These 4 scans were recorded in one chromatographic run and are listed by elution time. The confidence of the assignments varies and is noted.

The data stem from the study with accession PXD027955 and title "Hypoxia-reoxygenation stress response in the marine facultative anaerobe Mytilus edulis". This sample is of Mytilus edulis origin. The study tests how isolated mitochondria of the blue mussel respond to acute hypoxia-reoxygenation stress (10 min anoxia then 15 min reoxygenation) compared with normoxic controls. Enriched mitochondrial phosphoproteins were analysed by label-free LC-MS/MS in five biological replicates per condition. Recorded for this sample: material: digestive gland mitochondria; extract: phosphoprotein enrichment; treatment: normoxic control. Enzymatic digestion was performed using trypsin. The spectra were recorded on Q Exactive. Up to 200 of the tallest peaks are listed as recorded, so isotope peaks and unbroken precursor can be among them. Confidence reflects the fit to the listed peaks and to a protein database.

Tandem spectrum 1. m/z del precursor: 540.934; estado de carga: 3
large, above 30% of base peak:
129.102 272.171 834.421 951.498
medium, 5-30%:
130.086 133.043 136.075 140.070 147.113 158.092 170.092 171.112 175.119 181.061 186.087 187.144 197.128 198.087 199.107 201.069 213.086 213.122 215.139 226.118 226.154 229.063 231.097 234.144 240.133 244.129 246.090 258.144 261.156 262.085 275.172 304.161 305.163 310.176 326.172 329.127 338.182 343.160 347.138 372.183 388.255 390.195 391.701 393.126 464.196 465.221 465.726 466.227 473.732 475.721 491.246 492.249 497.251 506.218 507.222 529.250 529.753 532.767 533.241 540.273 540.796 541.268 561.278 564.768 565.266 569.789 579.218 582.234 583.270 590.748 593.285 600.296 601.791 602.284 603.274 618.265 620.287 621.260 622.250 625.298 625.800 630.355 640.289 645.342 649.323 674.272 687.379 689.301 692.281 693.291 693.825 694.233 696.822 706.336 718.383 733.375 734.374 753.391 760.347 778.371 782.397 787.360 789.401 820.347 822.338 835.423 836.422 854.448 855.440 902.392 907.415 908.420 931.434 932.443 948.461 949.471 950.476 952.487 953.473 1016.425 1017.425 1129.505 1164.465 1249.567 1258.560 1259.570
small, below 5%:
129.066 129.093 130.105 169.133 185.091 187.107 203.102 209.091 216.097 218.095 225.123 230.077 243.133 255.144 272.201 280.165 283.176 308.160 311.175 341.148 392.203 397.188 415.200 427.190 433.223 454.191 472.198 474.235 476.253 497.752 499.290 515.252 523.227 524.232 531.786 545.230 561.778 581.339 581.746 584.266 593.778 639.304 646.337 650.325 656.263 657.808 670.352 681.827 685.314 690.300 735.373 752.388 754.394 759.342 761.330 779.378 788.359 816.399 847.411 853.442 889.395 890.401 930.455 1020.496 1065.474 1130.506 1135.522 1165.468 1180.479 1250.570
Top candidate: KEINDIEEGRSDSK picked at isotope +1 (prob. 90%)
Formula: C65H110N20O28
Intensity explained: 16%
Bond coverage: 9 of 13
Peak identities: 129.10 [y1-H2O] | 147.11 [y1] | 234.14 [y2] | 907.42 [y8] | 600.30 [b5] | 778.37 [y7] | 130.09 [y1-NH3] | 240.13 [b2-H2O] | 649.32 [y6] | 908.42 [y8 13C] | 583.27 [b5-NH3] | 693.83 [b12(2+)] | 258.14 [b2] | 953.47 [b8-H2O] | 1249.57 [y11] | 760.35 [y7-H2O] | 1135.52 [y10] | 761.33 [y7-NH3] | 889.40 [y8-H2O] | 681.83 [y12(2+)] | 650.33 [y6 13C] | 890.40 [y8-H2O 13C] | 779.38 [y7 13C] | 130.11 [y1-H2O 13C] | 1250.57 [y11 13C] | 685.31 [b12-NH3(2+)] | 1020.50 [y9]

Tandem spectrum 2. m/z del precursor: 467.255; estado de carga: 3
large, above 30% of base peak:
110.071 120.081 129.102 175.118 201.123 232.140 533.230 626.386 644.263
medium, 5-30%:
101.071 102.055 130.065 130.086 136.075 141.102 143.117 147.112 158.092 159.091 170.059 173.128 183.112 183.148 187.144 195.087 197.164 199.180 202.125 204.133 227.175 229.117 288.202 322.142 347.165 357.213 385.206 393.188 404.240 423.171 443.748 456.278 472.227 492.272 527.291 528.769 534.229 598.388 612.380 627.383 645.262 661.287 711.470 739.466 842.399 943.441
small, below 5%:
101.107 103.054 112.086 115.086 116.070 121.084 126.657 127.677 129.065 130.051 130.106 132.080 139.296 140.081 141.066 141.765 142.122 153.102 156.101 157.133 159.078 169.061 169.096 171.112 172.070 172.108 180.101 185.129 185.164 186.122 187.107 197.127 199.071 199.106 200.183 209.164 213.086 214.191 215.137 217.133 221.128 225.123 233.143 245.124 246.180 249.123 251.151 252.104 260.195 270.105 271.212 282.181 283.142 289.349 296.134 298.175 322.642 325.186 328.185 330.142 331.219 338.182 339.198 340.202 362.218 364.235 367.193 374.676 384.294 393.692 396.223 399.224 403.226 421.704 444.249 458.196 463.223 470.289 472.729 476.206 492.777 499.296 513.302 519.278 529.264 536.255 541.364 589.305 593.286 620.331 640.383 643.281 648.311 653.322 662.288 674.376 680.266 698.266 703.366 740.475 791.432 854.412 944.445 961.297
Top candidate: not identified

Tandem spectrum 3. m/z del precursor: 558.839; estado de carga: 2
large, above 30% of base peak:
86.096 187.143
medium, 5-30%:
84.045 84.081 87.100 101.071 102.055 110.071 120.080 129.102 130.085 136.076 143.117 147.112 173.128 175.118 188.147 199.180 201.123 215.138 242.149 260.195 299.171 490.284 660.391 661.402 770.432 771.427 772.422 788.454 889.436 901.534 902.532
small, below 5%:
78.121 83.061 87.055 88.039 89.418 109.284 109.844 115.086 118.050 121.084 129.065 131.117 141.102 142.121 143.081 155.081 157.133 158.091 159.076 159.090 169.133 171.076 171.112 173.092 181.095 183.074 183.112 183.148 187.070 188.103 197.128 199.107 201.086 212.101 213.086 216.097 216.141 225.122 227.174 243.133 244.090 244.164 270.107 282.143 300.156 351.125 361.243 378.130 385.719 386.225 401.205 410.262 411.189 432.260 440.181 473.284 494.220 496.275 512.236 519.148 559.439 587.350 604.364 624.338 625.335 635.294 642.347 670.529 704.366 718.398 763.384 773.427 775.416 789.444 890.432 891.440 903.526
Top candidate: TIIQGLETLK picked at isotope +1 (prob. 99%)
Formula: C50H90N12O16
Intensity explained: 70%
Bond coverage: 7 of 9
Peak identities: 86.10 [immonium L/I] | 187.14 [a2] | 215.14 [b2] | 129.10 [y1-H2O] | 660.39 [y6] | 84.08 [immonium K-NH3] | 901.53 [y8] | 147.11 [y1] | 199.18 [internal-II-CO] | 902.53 [y8 13C] | 771.43 [y7-NH3] | 101.07 [immonium Q] | 84.05 [immonium E-H2O] | 143.12 [internal-GL-CO] | 102.06 [immonium E] | 130.09 [y1-NH3] | 188.15 [a2 13C] | 788.45 [y7] | 87.10 [immonium L/I 13C] | 770.43 [y7-H2O] | 299.17 [internal-IQG] | 260.20 [y2] | 490.28 [y4] | 242.15 [internal-IQ] | 361.24 [y3] | 171.11 [internal-GL] | 197.13 [b2-H2O] | 385.72 [y7-H2O(2+)] | 225.12 [internal-LE-H2O] | 227.17 [internal-II] | 216.14 [b2 13C] | 496.28 [b5-NH3] | 243.13 [internal-LE] | 401.21 [internal-GLET] | 300.16 [internal-GLE] | 282.14 [internal-GLE-H2O]

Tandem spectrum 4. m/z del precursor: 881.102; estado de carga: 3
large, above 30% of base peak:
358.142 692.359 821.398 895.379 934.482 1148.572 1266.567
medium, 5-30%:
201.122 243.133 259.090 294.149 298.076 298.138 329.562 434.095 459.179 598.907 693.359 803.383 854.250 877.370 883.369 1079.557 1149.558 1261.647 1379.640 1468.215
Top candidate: EVM(+15.99)YLNELEEILDVIEPAEFTK picked at isotope +1 (prob. 90%)
Formula: C119H186N24O41S
Intensity explained: 81%
Bond coverage: 7 of 21
Peak identities: 692.36 [y6] | 934.48 [y8] | 1148.57 [y10] | 358.14 [b3-H2O] | 1266.57 [b10] | 895.38 [b7] | 821.40 [y7] | 1261.65 [y11] | 298.14 [internal-EPA] | 693.36 [y6 13C] | 803.38 [y7-H2O] | 877.37 [b7-H2O] | 243.13 [internal-EL] | 1379.64 [b11] | 259.09 [internal-EE] | 201.12 [a2]